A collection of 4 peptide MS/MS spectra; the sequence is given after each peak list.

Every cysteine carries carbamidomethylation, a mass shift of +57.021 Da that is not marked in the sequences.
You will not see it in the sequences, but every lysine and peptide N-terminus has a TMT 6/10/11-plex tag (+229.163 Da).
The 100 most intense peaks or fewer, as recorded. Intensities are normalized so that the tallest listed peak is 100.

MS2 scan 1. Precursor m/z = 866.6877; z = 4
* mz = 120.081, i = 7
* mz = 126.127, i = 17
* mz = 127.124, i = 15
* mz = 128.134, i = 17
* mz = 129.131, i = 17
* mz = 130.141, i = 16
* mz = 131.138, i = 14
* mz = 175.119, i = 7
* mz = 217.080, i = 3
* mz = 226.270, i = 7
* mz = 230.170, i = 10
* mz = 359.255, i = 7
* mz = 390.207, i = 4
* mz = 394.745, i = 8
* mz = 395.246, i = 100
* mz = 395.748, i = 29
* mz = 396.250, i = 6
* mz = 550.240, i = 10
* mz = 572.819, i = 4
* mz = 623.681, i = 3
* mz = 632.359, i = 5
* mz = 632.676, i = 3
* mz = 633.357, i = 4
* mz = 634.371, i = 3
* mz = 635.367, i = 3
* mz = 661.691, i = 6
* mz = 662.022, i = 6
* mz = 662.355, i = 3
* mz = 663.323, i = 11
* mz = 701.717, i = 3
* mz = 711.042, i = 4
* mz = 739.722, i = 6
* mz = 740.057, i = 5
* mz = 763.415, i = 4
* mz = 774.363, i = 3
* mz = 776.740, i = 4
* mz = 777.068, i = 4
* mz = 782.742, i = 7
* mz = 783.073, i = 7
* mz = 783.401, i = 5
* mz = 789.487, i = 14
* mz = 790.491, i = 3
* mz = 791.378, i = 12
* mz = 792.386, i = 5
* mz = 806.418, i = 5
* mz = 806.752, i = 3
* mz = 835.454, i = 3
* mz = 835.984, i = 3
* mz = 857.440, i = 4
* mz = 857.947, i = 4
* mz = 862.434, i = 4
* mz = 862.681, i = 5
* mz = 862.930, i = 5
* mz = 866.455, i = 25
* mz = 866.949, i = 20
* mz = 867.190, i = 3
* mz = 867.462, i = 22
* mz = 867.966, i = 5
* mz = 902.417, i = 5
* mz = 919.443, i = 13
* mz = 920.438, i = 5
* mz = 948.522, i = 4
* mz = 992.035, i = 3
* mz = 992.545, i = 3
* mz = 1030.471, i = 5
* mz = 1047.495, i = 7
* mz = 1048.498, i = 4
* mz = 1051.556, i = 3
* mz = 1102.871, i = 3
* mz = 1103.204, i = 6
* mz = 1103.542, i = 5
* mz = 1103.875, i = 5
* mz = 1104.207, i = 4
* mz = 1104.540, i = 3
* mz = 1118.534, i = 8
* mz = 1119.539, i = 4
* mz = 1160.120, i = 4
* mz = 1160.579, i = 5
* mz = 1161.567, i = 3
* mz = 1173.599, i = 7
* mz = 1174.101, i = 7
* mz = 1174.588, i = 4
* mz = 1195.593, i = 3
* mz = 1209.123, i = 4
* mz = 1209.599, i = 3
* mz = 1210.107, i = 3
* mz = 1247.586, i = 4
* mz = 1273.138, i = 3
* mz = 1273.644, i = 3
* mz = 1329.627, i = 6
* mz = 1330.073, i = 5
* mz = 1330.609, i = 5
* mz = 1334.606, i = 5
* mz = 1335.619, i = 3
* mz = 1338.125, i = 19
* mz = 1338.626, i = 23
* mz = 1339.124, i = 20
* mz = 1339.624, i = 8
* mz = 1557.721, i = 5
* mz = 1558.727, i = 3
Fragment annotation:
- 175.119: y1 +R
- 390.207: y3 +NT
- 550.240: y4 +C
- 663.323: y5 +L
- 791.378: y6 +Q
- 919.443: y7 +Q
- 1047.495: y8 +Q
- 1118.534: y9 +A
- 1247.586: y10 +E
- 1334.606: y11 +S
- 1160.579: y19^2
- 1338.125: y22^2 +PEE
- 789.487: b3 +KSD
- 395.246: b3^2
- 572.819: b6^2 +PEE
- 948.522: b12^2
- 632.676: b12^3
- 992.035: b13^2 +S
- 661.691: b13^3
- 739.722: b15^3 +FS
- 1173.599: b16^2 +E
- 782.742: b16^3
- 1209.123: b17^2 +A
- 806.418: b17^3
- 1273.138: b18^2 +Q
- 774.363: y6-NH3
- 902.417: y7-NH3
- 1030.471: y8-NH3
- 1329.627: y22-NH3^2
- 763.415: b9-NH3^2
- 862.434: prec-NH3^4
- 217.080: int(SE)
- 120.081: F immonium
- 230.170: tag ion
- 126.127: reporter
- 127.124: reporter
- 128.134: reporter
- 129.131: reporter
- 130.141: reporter
- 131.138: reporter
- 395.748: b3^2 13C
- 396.250: b3^2 13C2
- 662.022: b13^3 13C
- 662.355: b13^3 13C2
- 740.057: b15^3 13C
- 783.073: b16^3 13C
- 783.401: b16^3 13C2
- 790.491: b3 13C
- 792.386: y6 13C
- 806.752: b17^3 13C
- 862.681: prec-NH3^4 13C
- 862.930: prec-NH3^4 13C2
- 920.438: y7 13C
- 992.545: b13^2 13C
- 1048.498: y8 13C
- 1119.539: y9 13C
- 1174.101: b16^2 13C
- 1273.644: b18^2 13C
- 1335.619: y11 13C
- 1338.626: y22^2 13C
- 1339.124: y22^2 13C2
- 1339.624: y22^2 13C3
Candidate sequences: {"KSDPEELREPQQSFSEAQQQLCNTR": 0.99}

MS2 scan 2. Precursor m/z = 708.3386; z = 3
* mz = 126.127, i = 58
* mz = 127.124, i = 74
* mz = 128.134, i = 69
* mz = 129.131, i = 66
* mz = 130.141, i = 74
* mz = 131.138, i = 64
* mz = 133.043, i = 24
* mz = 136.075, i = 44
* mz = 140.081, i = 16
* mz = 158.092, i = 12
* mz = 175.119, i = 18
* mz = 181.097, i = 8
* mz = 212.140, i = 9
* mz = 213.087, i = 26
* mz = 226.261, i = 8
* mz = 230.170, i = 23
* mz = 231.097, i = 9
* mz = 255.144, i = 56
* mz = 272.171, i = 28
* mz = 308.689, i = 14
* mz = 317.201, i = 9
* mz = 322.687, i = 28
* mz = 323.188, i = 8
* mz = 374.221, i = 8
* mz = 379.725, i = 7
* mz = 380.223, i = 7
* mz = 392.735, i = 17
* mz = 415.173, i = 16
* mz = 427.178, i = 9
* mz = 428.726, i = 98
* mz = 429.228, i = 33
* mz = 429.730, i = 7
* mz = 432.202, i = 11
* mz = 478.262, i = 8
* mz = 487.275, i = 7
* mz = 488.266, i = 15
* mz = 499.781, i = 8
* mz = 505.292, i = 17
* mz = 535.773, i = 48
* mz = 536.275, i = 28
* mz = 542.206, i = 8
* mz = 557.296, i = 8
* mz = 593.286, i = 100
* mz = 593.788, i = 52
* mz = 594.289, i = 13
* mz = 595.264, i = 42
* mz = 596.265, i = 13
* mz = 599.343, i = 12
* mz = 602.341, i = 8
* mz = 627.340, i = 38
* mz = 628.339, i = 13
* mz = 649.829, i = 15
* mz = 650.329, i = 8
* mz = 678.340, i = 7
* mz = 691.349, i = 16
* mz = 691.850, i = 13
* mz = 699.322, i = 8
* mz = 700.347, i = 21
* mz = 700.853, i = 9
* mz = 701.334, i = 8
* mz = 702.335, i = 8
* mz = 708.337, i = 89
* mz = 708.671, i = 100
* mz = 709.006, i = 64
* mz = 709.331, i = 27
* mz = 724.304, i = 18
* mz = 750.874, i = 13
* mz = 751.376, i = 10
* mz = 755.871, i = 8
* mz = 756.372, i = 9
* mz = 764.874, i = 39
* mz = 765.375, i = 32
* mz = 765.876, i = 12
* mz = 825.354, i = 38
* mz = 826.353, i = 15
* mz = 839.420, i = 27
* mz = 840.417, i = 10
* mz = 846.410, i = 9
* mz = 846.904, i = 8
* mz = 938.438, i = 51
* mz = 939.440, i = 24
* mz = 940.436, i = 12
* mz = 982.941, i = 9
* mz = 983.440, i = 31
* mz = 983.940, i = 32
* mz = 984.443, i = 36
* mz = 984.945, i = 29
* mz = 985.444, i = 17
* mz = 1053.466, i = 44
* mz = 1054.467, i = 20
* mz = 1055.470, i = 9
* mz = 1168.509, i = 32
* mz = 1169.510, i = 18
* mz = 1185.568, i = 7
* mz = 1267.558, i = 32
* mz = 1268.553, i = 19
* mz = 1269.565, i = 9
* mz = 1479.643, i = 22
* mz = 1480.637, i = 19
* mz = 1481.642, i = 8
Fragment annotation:
- 175.119: y1 +R
- 272.171: y2 +P
- 432.202: y3 +C
- 595.264: y4 +Y
- 724.304: y5 +E
- 825.354: y6 +T
- 938.438: y7 +I
- 1053.466: y8 +D
- 1267.558: y10 +VD
- 1479.643: y12 +PD
- 317.201: b1 +S
- 374.221: b2 +G
- 488.266: b3 +N
- 322.687: b4^2 +R
- 428.726: b6^2 +PD
- 478.262: b7^2 +V
- 535.773: b8^2 +D
- 1185.568: b9 +D
- 593.286: b9^2
- 649.829: b10^2 +I
- 700.347: b11^2 +T
- 764.874: b12^2 +E
- 846.410: b13^2 +Y
- 158.092: y1-NH3
- 255.144: y2-NH3
- 415.173: y3-NH3
- 627.340: b4-NH3
- 839.420: b6-NH3
- 691.349: b11-H2O^2
- 755.871: b12-H2O^2
- 702.335: prec-H2O^3
- 708.337: prec^3
- 213.087: int(PD)
- 231.097: int(TE)
- 427.178: int(PDVD)
- 542.206: int(PDVDD)
- 133.043: C(cam) immonium
- 136.075: Y immonium
- 230.170: tag ion
- 126.127: reporter
- 127.124: reporter
- 128.134: reporter
- 129.131: reporter
- 130.141: reporter
- 131.138: reporter
- 323.188: b4^2 13C
- 429.228: b6^2 13C
- 429.730: b6^2 13C2
- 536.275: b8^2 13C
- 593.788: b9^2 13C
- 594.289: b9^2 13C2
- 596.265: y4 13C
- 628.339: b4-NH3 13C
- 650.329: b10^2 13C
- 691.850: b11-H2O^2 13C
- 700.853: b11^2 13C
- 708.671: prec^3 13C
- 709.006: prec^3 13C2
- 756.372: b12-H2O^2 13C
- 765.375: b12^2 13C
- 765.876: b12^2 13C2
- 826.353: y6 13C
- 840.417: b6-NH3 13C
- 939.440: y7 13C
- 940.436: y7 13C2
- 1054.467: y8 13C
- 1055.470: y8 13C2
- 1268.553: y10 13C
- 1269.565: y10 13C2
- 1480.637: y12 13C
- 1481.642: y12 13C2
Candidate sequences: {"SGNRPDVDDITEYCPR": 0.99}

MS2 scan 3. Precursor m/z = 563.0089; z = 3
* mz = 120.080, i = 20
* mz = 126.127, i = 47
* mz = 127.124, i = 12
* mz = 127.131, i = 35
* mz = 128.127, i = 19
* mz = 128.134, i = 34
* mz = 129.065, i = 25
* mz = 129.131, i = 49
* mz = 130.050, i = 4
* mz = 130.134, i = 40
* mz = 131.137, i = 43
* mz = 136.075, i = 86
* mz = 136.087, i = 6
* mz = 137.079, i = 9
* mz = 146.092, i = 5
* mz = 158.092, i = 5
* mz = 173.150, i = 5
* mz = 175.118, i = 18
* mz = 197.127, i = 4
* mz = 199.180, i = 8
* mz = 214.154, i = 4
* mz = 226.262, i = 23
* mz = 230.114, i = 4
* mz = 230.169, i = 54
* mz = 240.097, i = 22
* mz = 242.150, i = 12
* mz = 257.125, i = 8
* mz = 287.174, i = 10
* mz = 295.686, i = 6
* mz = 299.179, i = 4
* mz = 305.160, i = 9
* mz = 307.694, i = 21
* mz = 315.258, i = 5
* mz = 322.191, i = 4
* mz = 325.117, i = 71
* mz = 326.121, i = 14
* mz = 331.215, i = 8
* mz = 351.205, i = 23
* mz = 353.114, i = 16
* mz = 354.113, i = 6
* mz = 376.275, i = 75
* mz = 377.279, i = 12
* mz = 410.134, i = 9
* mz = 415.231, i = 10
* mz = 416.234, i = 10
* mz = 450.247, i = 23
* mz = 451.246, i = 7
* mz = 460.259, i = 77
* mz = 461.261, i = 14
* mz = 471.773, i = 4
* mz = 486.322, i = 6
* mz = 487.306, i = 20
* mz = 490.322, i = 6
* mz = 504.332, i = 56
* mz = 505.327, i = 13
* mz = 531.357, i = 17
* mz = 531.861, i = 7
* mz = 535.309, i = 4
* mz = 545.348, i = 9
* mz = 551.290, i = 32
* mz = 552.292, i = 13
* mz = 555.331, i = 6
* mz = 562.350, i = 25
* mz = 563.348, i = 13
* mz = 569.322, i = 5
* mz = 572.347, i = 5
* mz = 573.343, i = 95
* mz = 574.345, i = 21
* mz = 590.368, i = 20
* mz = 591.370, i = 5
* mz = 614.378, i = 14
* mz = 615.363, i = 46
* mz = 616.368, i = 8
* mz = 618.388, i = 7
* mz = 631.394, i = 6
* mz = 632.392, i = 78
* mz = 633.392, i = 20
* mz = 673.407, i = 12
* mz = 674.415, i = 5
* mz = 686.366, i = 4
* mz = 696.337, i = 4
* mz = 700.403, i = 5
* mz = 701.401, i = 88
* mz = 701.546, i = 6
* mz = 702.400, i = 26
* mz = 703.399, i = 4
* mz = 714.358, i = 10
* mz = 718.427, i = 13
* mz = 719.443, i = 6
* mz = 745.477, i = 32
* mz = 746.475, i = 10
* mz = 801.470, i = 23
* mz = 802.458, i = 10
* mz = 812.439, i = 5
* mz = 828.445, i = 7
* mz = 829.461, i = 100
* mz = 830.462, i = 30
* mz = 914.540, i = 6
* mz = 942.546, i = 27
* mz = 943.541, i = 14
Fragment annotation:
- 376.275: y1 +K
- 504.332: y2 +Q
- 632.392: y3 +Q
- 745.477: y4 +I
- 614.378: y8^2
- 331.215: b1 +T
- 460.259: b2 +E
- 573.343: b3 +L
- 701.401: b4 +Q
- 829.461: b5 +Q
- 942.546: b6 +L
- 486.322: y2-H2O
- 487.306: y2-NH3
- 615.363: y3-NH3
- 555.331: b3-H2O
- 812.439: b5-NH3
- 545.348: a3
- 673.407: a4
- 801.470: a5
- 214.154: int(LQ-CO)
- 242.150: int(LQ)
- 257.125: int(QQ)
- 230.169: tag ion
- 126.127: reporter
- 127.124: reporter
- 127.131: reporter
- 128.127: reporter
- 128.134: reporter
- 129.131: reporter
- 130.134: reporter
- 131.137: reporter
- 377.279: y1 13C
- 461.261: b2 13C
- 574.345: b3 13C
- 616.368: y3-NH3 13C
- 633.392: y3 13C
- 674.415: a4 13C
- 702.400: b4 13C
- 703.399: b4 13C2
- 746.475: y4 13C
- 830.462: b5 13C
- 943.541: b6 13C
Candidate sequences: {"TELQQLIQQK": 0.99}

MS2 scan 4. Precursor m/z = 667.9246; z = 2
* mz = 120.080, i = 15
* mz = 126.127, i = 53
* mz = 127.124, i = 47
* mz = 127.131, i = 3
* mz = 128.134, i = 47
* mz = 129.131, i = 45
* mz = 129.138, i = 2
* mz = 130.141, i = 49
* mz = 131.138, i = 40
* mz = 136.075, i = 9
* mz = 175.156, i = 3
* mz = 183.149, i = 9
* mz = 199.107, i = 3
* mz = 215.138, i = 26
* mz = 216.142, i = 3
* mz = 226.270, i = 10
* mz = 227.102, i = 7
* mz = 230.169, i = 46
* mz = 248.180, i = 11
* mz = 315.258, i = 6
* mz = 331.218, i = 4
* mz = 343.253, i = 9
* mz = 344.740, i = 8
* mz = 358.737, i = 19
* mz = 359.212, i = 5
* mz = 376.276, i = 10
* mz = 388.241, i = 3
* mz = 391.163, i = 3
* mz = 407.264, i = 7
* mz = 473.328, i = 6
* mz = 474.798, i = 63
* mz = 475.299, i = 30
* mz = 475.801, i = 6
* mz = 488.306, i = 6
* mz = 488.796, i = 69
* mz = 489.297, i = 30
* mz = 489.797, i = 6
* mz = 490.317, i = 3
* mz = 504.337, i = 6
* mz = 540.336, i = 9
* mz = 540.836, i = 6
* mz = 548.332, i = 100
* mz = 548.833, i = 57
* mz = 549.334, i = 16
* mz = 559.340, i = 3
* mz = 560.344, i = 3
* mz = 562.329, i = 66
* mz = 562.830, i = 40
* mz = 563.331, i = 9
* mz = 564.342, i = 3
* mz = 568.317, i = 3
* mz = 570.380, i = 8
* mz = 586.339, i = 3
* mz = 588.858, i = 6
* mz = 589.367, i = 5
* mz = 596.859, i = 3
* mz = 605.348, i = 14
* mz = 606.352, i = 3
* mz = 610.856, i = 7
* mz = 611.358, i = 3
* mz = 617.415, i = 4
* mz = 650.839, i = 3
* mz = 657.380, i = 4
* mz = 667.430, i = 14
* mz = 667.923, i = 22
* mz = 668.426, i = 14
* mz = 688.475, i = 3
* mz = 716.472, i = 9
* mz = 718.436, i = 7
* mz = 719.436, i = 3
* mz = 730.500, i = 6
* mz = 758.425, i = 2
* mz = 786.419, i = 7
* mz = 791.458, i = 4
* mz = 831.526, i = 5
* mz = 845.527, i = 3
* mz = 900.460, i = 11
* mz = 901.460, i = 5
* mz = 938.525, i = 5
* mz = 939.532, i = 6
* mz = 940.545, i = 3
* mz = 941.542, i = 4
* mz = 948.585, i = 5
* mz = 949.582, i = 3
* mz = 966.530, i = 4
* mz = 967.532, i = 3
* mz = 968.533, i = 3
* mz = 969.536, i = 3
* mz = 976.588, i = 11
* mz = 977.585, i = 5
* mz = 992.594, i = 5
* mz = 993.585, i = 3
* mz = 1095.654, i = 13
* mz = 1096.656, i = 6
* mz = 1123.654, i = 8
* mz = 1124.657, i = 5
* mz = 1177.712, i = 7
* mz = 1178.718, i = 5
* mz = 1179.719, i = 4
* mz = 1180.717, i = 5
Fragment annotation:
- 376.276: y1 +K
- 504.337: y2 +Q
- 617.415: y3 +I
- 730.500: y4 +L
- 845.527: y5 +D
- 992.594: y6 +F
- 343.253: b1 +L
- 490.317: b2 +F
- 605.348: b3 +D
- 718.436: b4 +L
- 831.526: b5 +I
- 315.258: a1
- 667.923: prec^2
- 120.080: F immonium
- 230.169: tag ion
- 126.127: reporter
- 127.124: reporter
- 127.131: reporter
- 128.134: reporter
- 129.131: reporter
- 129.138: reporter
- 130.141: reporter
- 131.138: reporter
- 606.352: b3 13C
- 668.426: prec^2 13C
- 719.436: b4 13C
Candidate sequences: {"LFDLIQK": 0.90}

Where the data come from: The biological material was derived from Homo sapiens. Recorded for this sample: strain: SaOS-2; material: osteosarcoma cells; tmt mix: MST4 overexpression and empty vector control, three replicates each. Digestion of the proteins employed trypsin. How were the spectra acquired? On Orbitrap Fusion, using HCD.